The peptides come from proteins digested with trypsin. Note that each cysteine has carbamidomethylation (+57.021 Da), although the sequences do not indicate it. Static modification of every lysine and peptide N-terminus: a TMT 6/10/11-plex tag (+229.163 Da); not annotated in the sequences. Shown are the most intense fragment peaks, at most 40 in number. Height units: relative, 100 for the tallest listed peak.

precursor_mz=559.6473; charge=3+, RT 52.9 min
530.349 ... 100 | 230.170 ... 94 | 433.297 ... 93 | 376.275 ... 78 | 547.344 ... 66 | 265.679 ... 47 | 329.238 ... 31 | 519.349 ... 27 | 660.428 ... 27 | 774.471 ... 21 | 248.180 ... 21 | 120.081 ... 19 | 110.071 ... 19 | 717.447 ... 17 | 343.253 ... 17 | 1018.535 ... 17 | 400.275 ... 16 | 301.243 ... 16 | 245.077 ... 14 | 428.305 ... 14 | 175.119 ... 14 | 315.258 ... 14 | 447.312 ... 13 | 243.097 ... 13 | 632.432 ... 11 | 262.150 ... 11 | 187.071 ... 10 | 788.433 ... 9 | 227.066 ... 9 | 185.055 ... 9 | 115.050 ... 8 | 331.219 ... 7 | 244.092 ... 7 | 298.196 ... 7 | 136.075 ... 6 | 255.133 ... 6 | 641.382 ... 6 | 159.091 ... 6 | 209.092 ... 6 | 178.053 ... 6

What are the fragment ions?
m/z 530.349: y3
m/z 230.170: tag ion
m/z 433.297: y2
m/z 376.275: y1
m/z 547.344: b3
m/z 265.679: y3++
m/z 519.349: a3
m/z 660.428: b4
m/z 774.471: b6
m/z 120.081: immonium F
m/z 717.447: b5
m/z 343.253: b1
m/z 1018.535: b8
m/z 400.275: b2
m/z 245.077: int ED
m/z 315.258: a1
m/z 632.432: a4
m/z 187.071: int GE
m/z 227.066: int ED-H2O
m/z 115.050: int GG
m/z 244.092: int GGE
m/z 641.382: y4-H2O

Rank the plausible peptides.
#1 IGFIGGEDEPGK 0.99

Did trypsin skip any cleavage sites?
No missed sites.

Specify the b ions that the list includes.
b1, b2, b3, b4, b5, b6 and b8.